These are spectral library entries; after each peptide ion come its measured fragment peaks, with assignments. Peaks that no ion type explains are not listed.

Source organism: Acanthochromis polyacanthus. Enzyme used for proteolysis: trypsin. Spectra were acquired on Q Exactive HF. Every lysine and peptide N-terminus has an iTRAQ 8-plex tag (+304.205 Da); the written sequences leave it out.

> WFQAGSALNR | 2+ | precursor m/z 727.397
112.087 148 imm(R-NH3)
175.119 872 y1
272.133 250 y2-NH3
305.209 499 whole tag
463.296 335 a1
491.289 527 b1
617.336 225 y6
638.356 141 b2
688.373 367 y7
766.417 148 b3
799.402 137 y8-NH3
816.434 381 y8
963.500 999 y9
Confidence in the match: firm, 99%

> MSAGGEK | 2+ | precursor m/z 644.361
305.209 645 whole tag
408.254 229 a1
436.250 999 b1
451.315 680 y1
637.381 221 y3
651.342 229 b4
708.360 145 b5
837.405 352 b6
852.473 416 y6
Confidence in the match: good, 95%

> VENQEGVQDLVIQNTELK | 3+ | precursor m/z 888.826
101.071 179 imm(Q)
216.098 137 int NT
226.082 142 int EN-H2O
242.150 186 int IQ
244.093 999 int EN
305.211 288 whole tag
343.161 147 int VQD
357.176 192 int QDL
400.183 237 int GVQD
404.279 676 b1
451.316 997 y1
533.321 341 b2
564.400 566 y2
647.364 202 b3
693.444 232 y3
775.424 323 b4
794.492 346 y4
891.513 145 y5-NH3
904.466 475 b5
908.534 424 y5
961.488 630 b6
1019.571 216 y6-NH3
1036.593 254 y6
1060.556 834 b7
1149.679 298 y7
1303.643 517 b9
1416.725 224 b10
1515.799 144 b11
Confidence in the match: firm, 99%

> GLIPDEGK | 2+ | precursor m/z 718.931
305.210 254 whole tag
362.232 400 b1
447.323 294 a2
451.316 181 y1
475.316 999 b2
508.337 183 y2
560.404 217 a3
588.400 745 b3
637.379 182 y3
800.482 95 b5
849.460 661 y5
Confidence in the match: firm, 99%